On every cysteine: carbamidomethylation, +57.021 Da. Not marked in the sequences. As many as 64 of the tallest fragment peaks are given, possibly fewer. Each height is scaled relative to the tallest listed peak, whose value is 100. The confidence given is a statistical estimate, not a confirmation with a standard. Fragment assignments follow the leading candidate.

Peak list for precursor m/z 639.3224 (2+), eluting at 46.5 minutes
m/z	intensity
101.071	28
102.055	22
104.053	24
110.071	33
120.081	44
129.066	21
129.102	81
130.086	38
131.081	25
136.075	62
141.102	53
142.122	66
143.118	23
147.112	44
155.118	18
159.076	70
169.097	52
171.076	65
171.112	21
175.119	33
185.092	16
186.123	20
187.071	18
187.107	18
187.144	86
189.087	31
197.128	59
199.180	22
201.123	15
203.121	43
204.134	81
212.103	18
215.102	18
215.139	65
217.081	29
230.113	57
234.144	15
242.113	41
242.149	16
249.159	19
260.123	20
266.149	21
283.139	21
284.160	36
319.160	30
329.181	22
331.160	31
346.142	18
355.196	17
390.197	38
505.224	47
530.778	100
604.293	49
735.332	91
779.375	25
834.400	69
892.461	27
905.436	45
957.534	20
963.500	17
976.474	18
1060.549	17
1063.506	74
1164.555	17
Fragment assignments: 147.11 [y1 +K] | 204.13 [y2 +G] | 319.16 [y3 +D] | 390.20 [y4 +A] | 505.22 [y5 +D] | 604.29 [y6 +V] | 735.33 [y7 +M] | 834.40 [y8 +V] | 905.44 [y9 +A] | 976.47 [y10 +A] | 1063.51 [y11 +S] | 1164.56 [y12 +T] | 215.14 [b2 +IT] | 129.10 [y1-H2O] | 130.09 [y1-NH3] | 186.12 [y2-H2O] | 187.11 [y2-NH3] | 197.13 [b2-H2O] | 284.16 [b3-H2O] | 355.20 [b4-H2O] | 187.14 [a2] | 212.10 [int. SAA-H2O] | 230.11 [int. SAA] | 242.11 [int. TSA-H2O] | 242.15 [int. AAV] | 260.12 [int. TSA] | 329.18 [int. SAAV] | 331.16 [int. TSAA] | 346.14 [int. MVD] | 104.05 [imm M]
Plausible peptides: {"ITSAAVMVDADGK": "confident"}
Modifications: none
Monoisotopic mass: 1276.6333 Da
Error: -2.4 ppm
Bonds covered: 12 of 12
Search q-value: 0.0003

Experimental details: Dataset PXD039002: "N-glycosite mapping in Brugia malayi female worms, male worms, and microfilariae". This one is from Brugia malayi. Experimental condition: material: microfilariae; time: microfilariae; treatment: PNGase F deglycosylation in 18O water; extract: total tryptic peptides (no enrichment). Digestion enzyme: trypsin. Peptides were fragmented with HCD and the spectra were recorded on Q Exactive.